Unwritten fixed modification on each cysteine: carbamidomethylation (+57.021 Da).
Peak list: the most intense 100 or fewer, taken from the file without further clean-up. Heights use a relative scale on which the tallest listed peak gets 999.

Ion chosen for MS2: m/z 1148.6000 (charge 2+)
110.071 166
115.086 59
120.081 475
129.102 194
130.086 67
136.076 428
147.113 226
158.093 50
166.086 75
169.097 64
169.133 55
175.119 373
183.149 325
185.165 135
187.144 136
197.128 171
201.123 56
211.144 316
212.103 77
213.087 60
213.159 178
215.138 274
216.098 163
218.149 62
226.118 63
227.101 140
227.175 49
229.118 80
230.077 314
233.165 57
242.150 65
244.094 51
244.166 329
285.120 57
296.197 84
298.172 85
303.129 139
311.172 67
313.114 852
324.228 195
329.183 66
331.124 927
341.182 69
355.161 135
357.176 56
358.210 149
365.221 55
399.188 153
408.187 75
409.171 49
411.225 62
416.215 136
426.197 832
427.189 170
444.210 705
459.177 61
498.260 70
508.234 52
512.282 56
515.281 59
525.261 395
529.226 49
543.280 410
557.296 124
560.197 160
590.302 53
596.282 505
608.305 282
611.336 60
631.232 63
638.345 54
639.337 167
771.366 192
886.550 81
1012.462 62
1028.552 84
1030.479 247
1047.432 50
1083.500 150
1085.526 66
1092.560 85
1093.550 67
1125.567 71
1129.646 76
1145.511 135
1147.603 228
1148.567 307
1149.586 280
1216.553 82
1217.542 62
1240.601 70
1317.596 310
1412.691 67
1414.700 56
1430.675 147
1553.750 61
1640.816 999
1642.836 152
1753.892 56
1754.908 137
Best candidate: DNTLVLPILTADSTAYSYNPK (90%)
Elemental formula: C103H162N24O35
Calculated mass: 2295.1634 Da
Error: +9.6 ppm
Matched intensity: 64%
Neutral mass: 2295.185 Da
Stretches of unproven order: D1-N2, P7-I8, S13-A15, S17-Y18
Peak assignments:
147.11 → y1 +K
244.17 → y2 +P
358.21 → y3 +N
608.31 → y5 +SY
771.37 → y6 +Y
1030.48 → y9 +STA
1145.51 → y10 +D
1216.55 → y11 +A
1317.60 → y12 +T
1430.68 → y13 +L
1640.82 → y15 +PI
1753.89 → y16 +L
230.08 → b2 +DN
331.12 → b3 +T
444.21 → b4 +L
543.28 → b5 +V
129.10 → y1-H2O
130.09 → y1-NH3
341.18 → y3-NH3
1012.46 → y9-H2O
313.11 → b3-H2O
426.20 → b4-H2O
525.26 → b5-H2O
638.35 → b6-H2O
639.34 → b6-NH3
303.13 → a3
416.22 → a4
515.28 → a5
183.15 → int(LP-CO)
185.17 → int(LV-CO)
187.14 → int(TL-CO)
197.13 → int(TL-H2O)
211.14 → int(LP)
212.10 → int(NP)
213.16 → int(LV)
215.14 → int(TL)
216.10 → int(NT)
227.18 → int(IL)
311.17 → int(NTL-H2O)
324.23 → int(LPI)
329.18 → int(NTL)
611.34 → int(PILTAD)
136.08 → Imm-Y

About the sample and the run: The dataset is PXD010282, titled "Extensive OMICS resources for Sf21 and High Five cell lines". Species listed for the study: Spodoptera frugiperda and Trichoplusia ni. Sample details: strain: Sf21; material: cells; extract: tryptic peptides, high pH reversed-phase prefractionated; method: MaxQuant Andromeda peak list, HCD FTMS. The digestion used trypsin. Fragment peaks have been charge-reduced to 1+ wherever their charge could be determined.